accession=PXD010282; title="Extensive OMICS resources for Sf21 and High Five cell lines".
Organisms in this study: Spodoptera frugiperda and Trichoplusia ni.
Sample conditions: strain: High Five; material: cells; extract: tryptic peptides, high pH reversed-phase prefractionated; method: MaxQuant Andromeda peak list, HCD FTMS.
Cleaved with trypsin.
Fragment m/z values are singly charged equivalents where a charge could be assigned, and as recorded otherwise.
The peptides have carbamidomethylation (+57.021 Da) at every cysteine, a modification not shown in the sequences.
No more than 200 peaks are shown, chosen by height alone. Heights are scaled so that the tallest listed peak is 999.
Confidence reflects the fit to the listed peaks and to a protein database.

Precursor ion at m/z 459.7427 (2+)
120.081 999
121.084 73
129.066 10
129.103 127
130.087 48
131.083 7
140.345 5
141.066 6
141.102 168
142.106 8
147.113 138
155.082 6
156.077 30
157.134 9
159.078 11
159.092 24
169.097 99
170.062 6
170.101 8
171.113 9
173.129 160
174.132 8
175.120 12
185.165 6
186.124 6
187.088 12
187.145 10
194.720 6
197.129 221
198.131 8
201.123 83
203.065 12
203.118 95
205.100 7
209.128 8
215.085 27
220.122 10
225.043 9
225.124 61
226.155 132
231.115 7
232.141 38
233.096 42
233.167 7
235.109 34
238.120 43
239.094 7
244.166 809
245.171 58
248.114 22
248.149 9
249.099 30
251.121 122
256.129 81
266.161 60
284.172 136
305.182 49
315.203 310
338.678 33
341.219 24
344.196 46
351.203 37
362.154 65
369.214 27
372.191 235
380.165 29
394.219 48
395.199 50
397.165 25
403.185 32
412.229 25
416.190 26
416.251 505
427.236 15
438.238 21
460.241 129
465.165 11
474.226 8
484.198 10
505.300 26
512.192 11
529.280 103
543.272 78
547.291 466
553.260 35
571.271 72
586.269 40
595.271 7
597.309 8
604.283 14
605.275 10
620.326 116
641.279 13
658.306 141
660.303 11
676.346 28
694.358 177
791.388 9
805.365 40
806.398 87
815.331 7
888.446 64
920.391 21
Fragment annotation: immonium F 120.081, immonium F isotope 121.084, y1-H2O 129.103, y1-NH3 130.087, int AP-CO 141.102, int AP-CO isotope 142.106, y1 147.113, int AP 169.097, int AP isotope 170.101, a2 197.129, a2 isotope 198.131, int MT-CO 205.100, int MT-H2O 215.085, b2 225.124, y2-H2O 226.155, int MT 233.096, y2 244.166, y2 isotope 245.171, y3 315.203, y6-H2O(2+) 338.678, a3 344.196, int FMT-H2O 362.154, b3 372.191, int FMT 380.165, y4 416.251, y5-H2O 529.280, y5 547.291, b5-H2O 586.269, b5 604.283, y6-H2O 676.346, y6 694.358
Call: (pyro)-ELFMTAPK (confidence 75%) / other (confidence 25%)
Observed mass: 917.471 Da